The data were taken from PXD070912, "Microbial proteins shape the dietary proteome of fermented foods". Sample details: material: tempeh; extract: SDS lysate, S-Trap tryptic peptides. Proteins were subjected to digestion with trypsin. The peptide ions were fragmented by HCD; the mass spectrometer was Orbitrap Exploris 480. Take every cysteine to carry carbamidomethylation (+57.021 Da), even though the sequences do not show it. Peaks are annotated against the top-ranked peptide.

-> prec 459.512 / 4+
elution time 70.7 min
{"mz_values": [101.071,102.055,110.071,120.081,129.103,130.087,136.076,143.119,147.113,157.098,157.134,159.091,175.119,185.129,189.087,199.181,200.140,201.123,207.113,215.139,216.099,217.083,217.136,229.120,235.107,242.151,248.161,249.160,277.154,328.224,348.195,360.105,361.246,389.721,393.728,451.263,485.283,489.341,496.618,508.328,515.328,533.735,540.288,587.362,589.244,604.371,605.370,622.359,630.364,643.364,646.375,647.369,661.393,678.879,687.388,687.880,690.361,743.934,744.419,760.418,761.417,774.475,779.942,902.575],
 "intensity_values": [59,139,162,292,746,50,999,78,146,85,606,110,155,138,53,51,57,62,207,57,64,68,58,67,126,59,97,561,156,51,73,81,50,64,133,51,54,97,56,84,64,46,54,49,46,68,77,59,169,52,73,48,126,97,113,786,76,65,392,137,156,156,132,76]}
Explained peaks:
y1 +K 147.113
y2 +T 248.161
y3 +L 361.246
y4 +K 489.341
y5 +N[Deamidated] 604.371
y6 +G 661.393
y7 +L 774.475
y8 +K 902.575
y9++ +L 508.328
y11++ +DE 630.364
y12++ +D 687.880
y13++ +L 744.419
y13+++ 496.618
y14++ +A 779.942
b2 +LY 277.154
b3 +A 348.195
y1-H2O 129.103
y1-NH3 130.087
y12-H2O++ 678.879
a2 249.160
int AL-CO 157.134
int AL 185.129
int LD-CO 201.123
int YA-CO 207.113
int LT 215.139
int LD 229.120
int YA 235.107
int DDE 360.105
E immonium 102.055
Y immonium 136.076
Proposed sequence: LYALDDELKLGN[Deamidated]KLTK
Probability: 99%
Monoisotopic mass: 1834.0088 Da
Explained intensity: 70%
Bonds covered: 13 of 15
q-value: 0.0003
Observed mass: 1834.019 Da
Residues whose order the peaks leave open: L1-Y2, D6-E7